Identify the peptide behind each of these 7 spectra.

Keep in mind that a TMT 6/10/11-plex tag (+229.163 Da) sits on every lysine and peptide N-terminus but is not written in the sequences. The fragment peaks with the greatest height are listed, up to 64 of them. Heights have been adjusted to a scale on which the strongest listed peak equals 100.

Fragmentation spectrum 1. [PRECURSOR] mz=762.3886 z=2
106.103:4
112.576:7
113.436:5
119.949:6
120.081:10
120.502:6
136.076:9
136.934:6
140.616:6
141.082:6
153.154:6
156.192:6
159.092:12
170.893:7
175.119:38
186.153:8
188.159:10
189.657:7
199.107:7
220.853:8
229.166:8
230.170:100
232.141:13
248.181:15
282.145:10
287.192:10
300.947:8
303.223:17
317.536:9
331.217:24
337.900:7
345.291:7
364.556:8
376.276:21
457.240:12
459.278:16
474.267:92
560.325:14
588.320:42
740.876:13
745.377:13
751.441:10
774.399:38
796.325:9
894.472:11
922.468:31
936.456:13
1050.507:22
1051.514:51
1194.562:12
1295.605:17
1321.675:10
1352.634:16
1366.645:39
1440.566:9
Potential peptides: {"TQEWFEPTTR": "99%"}
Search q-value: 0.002
What each peak is:
| m/z | ion |
|---|---|
| 230.17 | whole tag |
| 474.27 | y4+ |
| 588.32 | b3+ |
| 774.40 | b4+ |
| 175.12 | y1+ |
| 331.22 | b1+ |
| 1050.51 | b6+ |
| 303.22 | a1+ |
| 459.28 | b2+ |
| 560.33 | a3+ |
| 936.46 | y7+ |
| 457.24 | y4-NH3+ |
| 159.09 | immonium W |
| 120.08 | immonium F |

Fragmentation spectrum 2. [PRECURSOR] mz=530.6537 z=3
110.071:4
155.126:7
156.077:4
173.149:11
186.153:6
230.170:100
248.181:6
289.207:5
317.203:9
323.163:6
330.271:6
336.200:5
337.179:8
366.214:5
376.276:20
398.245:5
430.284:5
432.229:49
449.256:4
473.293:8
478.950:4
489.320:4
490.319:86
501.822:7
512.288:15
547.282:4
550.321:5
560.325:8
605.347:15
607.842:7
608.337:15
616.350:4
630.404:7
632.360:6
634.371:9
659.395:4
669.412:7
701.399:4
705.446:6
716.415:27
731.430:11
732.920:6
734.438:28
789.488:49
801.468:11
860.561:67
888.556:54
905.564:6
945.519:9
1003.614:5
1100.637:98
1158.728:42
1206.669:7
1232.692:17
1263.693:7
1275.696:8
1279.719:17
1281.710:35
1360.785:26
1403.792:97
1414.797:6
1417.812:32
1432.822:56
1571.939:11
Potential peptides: {"SDKVPDNK": "99%"}
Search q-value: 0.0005
What each peak is:
| m/z | ion |
|---|---|
| 230.17 | whole tag |
| 1100.64 | b6+ |
| 490.32 | y2+ |
| 860.56 | a4+ |
| 888.56 | b4+ |
| 432.23 | b2+ |
| 789.49 | b3+ |
| 1158.73 | y6+ |
| 376.28 | y1+ |
| 605.35 | y3+ |
| 801.47 | y5+ |
| 317.20 | b1+ |
| 473.29 | y2-NH3+ |
| 607.84 | b7++ |
| 669.41 | int DKVP |
| 289.21 | a1+ |

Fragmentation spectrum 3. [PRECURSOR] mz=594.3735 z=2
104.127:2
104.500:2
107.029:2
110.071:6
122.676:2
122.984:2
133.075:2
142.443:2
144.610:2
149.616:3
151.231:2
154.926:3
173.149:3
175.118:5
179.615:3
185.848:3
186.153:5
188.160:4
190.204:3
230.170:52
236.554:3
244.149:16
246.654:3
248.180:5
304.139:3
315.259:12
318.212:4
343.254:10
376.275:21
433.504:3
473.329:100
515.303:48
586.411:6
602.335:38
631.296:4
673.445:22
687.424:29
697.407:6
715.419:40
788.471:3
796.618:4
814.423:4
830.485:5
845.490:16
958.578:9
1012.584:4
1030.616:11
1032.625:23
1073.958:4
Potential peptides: {"LGDSIPK": "99%"}
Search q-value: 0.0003
What each peak is:
| m/z | ion |
|---|---|
| 473.33 | y2+ |
| 230.17 | whole tag |
| 515.30 | b3+ |
| 715.42 | b5+ |
| 602.34 | b4+ |
| 687.42 | a5+ |
| 673.45 | y4+ |
| 376.28 | y1+ |
| 845.49 | y6+ |
| 315.26 | a1+ |
| 343.25 | b1+ |
| 586.41 | y3+ |
| 697.41 | b5-H2O+ |
| 788.47 | y5+ |

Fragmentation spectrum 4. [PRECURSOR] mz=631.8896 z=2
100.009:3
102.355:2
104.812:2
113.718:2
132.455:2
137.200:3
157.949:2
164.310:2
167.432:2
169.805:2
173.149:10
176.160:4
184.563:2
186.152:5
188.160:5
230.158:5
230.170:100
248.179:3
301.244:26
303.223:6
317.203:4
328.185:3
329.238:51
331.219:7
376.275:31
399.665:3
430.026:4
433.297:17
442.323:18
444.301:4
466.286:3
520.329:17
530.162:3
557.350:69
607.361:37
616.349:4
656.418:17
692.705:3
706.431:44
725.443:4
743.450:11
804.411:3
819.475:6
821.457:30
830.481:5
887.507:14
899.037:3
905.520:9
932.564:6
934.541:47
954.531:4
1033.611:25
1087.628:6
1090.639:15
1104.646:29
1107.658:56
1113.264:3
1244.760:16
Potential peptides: {"VIDVSSGK": "99%"}
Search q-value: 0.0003
What each peak is:
| m/z | ion |
|---|---|
| 230.17 | whole tag |
| 557.35 | b3+ |
| 329.24 | b1+ |
| 934.54 | y7+ |
| 706.43 | y5+ |
| 607.36 | y4+ |
| 376.28 | y1+ |
| 821.46 | y6+ |
| 301.24 | a1+ |
| 442.32 | b2+ |
| 520.33 | y3+ |
| 656.42 | b4+ |
| 433.30 | y2+ |
| 887.51 | b7+ |
| 743.45 | b5+ |
| 830.48 | b6+ |
| 725.44 | b5-H2O+ |
| 328.19 | int IDV |

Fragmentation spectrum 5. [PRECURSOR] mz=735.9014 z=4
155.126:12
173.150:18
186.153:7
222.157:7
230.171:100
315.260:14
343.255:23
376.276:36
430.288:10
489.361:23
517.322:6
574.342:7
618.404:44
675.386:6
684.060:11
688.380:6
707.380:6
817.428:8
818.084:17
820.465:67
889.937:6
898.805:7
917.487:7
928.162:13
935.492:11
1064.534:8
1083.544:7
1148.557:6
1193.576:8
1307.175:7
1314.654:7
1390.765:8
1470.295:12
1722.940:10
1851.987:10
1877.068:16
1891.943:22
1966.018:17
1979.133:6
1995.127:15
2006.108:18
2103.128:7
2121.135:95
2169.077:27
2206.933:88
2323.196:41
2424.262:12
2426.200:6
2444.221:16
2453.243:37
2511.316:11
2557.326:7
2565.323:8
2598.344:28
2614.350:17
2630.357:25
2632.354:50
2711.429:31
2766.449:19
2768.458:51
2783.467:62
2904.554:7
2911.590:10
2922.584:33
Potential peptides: {"LSSGNEESKKEEDSDEIK": "99%"}
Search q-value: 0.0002
What each peak is:
| m/z | ion |
|---|---|
| 230.17 | whole tag |
| 2121.14 | b13+ |
| 820.47 | y5+ |
| 618.40 | y3+ |
| 2323.20 | b15+ |
| 376.28 | y1+ |
| 2598.34 | y17+ |
| 343.26 | b1+ |
| 489.36 | y2+ |
| 2006.11 | b12+ |
| 818.08 | b16+++ |
| 1877.07 | b11+ |
| 1995.13 | y11+ |
| 315.26 | a1+ |
| 2424.26 | y15+ |
| 2511.32 | y16+ |
| 935.49 | y6+ |
| 430.29 | b2+ |
| 2565.32 | b17+ |
| 1064.53 | y7+ |
| 1193.58 | y8+ |
| 817.43 | b6+ |
| 1390.77 | b9+ |
| 917.49 | y6-H2O+ |
| 2103.13 | b13-H2O+ |
| 574.34 | b4+ |
| 688.38 | b5+ |
| 517.32 | b3+ |

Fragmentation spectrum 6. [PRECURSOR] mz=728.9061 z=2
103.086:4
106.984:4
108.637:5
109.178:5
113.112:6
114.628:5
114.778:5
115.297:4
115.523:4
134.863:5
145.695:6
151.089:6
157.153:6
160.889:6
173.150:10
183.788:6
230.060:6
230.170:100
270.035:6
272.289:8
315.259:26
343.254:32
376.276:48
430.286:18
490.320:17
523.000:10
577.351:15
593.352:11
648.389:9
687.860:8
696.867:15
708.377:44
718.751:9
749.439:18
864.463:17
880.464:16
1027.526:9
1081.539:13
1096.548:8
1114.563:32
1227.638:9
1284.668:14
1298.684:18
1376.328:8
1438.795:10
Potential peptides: {"LSYDTASNK": "99%"}
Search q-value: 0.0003
What each peak is:
| m/z | ion |
|---|---|
| 230.17 | whole tag |
| 376.28 | y1+ |
| 708.38 | b4+ |
| 1114.56 | y8+ |
| 343.25 | b1+ |
| 315.26 | a1+ |
| 430.29 | b2+ |
| 749.44 | y5+ |
| 864.46 | y6+ |
| 490.32 | y2+ |
| 880.46 | b6+ |
| 577.35 | y3+ |
| 1081.54 | b8+ |
| 593.35 | b3+ |
| 648.39 | y4+ |
| 1027.53 | y7+ |
| 1096.55 | y8-H2O+ |

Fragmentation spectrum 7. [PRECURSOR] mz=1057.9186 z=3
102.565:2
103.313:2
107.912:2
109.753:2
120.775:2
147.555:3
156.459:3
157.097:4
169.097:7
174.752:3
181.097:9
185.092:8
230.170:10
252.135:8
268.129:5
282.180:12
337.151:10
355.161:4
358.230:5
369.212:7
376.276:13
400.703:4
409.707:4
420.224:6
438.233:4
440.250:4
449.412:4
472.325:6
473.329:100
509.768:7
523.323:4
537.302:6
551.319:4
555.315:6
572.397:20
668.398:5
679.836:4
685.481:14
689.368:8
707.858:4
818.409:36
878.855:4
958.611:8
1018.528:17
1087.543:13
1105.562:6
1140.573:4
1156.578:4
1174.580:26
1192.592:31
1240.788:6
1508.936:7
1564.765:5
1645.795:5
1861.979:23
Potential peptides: {"QETTEISSSPSTSVPTAPALSSVIVPK": "99%"}
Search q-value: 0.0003
What each peak is:
| m/z | ion |
|---|---|
| 473.33 | y2+ |
| 818.41 | b5+ |
| 1192.59 | b9+ |
| 1174.58 | b9-H2O+ |
| 572.40 | y3+ |
| 1018.53 | b7+ |
| 685.48 | y4+ |
| 1087.54 | b8-H2O+ |
| 376.28 | y1+ |
| 282.18 | int PAL |
| 230.17 | whole tag |
| 958.61 | y7+ |
| 185.09 | int SP |
| 689.37 | b4+ |
| 1508.94 | y13+ |
| 169.10 | int AP |
| 369.21 | int VPTA |
| 555.32 | int PALSSV |
| 1105.56 | b8+ |
| 358.23 | b1+ |
| 1564.77 | b13+ |
| 1645.80 | b14-H2O+ |
| 438.23 | int PTAPA |
| 551.32 | int PTAPAL |
| 157.10 | int SP-CO |

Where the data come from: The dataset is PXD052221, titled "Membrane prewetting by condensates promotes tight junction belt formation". Organism of origin: Canis lupus familiaris. The digestion used trypsin. Spectra were acquired on Orbitrap Fusion Lumos.